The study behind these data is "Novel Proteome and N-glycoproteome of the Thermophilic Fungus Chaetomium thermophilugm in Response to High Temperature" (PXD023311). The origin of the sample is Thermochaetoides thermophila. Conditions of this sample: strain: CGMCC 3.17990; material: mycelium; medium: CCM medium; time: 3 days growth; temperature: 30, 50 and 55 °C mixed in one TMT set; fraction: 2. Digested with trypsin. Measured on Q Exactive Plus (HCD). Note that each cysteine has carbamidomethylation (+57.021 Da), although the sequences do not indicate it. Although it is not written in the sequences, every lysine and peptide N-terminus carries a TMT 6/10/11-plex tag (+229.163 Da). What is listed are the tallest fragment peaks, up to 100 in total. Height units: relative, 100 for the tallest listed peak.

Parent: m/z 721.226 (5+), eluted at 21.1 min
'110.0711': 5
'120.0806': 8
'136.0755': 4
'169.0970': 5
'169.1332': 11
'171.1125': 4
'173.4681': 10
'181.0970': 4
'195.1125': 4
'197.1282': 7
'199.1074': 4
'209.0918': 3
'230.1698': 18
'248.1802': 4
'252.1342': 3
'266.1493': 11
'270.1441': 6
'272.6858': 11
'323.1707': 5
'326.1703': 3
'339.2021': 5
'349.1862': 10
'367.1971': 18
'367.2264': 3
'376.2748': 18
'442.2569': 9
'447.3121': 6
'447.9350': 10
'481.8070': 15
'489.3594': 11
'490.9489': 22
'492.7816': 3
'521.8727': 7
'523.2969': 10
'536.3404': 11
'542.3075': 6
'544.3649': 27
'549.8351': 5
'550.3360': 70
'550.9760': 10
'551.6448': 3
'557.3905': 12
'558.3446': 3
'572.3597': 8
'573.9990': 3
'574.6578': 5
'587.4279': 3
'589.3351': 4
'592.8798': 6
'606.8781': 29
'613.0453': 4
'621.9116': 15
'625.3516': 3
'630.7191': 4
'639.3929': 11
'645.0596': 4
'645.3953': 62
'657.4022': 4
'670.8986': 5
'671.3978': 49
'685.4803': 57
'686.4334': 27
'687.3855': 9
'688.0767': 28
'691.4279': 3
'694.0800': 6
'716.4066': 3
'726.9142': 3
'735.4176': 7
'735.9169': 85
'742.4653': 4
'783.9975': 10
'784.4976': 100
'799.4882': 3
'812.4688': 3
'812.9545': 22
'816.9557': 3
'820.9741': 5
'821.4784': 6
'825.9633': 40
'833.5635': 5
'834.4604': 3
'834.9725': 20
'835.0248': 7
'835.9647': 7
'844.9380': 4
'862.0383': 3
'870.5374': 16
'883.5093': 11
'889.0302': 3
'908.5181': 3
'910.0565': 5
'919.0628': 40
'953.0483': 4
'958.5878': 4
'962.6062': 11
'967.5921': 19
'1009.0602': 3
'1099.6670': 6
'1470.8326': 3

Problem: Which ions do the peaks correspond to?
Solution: y1 376.2748; y2 489.3594; y4 685.4803; y5^2 521.8727; y6^2 557.3905; y7^2 621.9116; y8^2 686.4334; y10^2 784.4976; y11^2 835.0248; y12^2 870.5374; y13^2 919.0628; y13^3 613.0453; y14^2 967.5921; y14^3 645.3953; b1 587.4279; b3 833.5635; b4 962.6062; b4^2 481.8070; b5 1099.6670; b5^2 550.3360; b5^3 367.2264; b6^2 606.8781; b7^2 671.3978; b7^3 447.9350; b8 1470.8326; b8^2 735.9169; b8^3 490.9489; b9^3 523.2969; b10^2 834.9725; b11^3 589.3351; y13-H2O^2 910.0565; y14-H2O^2 958.5878; b8-H2O^2 726.9142; b10-H2O^2 825.9633; b14-H2O^2 1009.0602; internal PA 169.0970; internal PV-CO 169.1332; internal PT-CO 171.1125; internal PT-H2O 181.0970; internal PP 195.1125; internal PV 197.1282; internal PT 199.1074; internal PAT-H2O 252.1342; internal PPA 266.1493; internal PAT 270.1441; internal PVE 326.1703; internal TPPA 367.1971; internal EAK 558.3446; internal EEAK 687.3855; internal PVEEAK 883.5093; imm(H) 110.0711; imm(F) 120.0806; cleaved tag 230.1698

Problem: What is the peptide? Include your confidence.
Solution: {"KFVEHIEEPTPPATPVEEAKPVLK": "near certain"}